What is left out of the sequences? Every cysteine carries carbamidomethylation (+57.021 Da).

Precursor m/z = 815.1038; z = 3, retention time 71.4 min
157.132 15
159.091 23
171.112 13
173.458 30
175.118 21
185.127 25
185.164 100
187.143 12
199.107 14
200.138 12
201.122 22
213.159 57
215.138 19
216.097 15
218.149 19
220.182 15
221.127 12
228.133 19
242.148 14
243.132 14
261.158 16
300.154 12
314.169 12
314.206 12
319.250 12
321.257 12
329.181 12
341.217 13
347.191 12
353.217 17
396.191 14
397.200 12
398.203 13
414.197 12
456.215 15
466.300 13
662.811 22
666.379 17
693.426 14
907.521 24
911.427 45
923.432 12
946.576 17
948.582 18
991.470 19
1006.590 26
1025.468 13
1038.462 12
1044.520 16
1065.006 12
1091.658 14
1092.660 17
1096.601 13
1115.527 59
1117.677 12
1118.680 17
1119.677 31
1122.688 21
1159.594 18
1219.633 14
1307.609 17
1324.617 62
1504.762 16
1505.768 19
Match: IAEPVGVIGAVIPTTNPTSTACFK 90%
Elemental formula: C109H179N27O34S | Theoretical neutral mass: 2442.2828 Da | Precursor error: +2.7 ppm | Matched intensity: 32% | Backbone bonds with an ion: 8 of 23 | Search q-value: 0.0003 | Observed mass: 2442.290 Da
Assigned peaks:
y8 911.43
y8(2+) 456.22
y9 1025.47
y12 1324.62
y12(2+) 662.81
b2 185.13
b3 314.17
b7 666.38
b10 907.52
b11 1006.59
b12 1119.68
a2 157.13
internal GAV 228.13
internal IGA 242.15
internal PTT 300.15
internal VIGA 341.22
internal PVGV 353.22
internal PTTN 414.20
internal PVGVI 466.30

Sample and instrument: Experimental condition: organism: mouse gut microbiome with Escherichia coli spike-in; material: feces peptides spiked with E. coli peptides; treatment: 13C-labeled E. coli peptide spike-in; dose: 50 atom% 13C. Cleaved with trypsin. For these measurements the instrument was Orbitrap Fusion and fragmentation was done by HCD.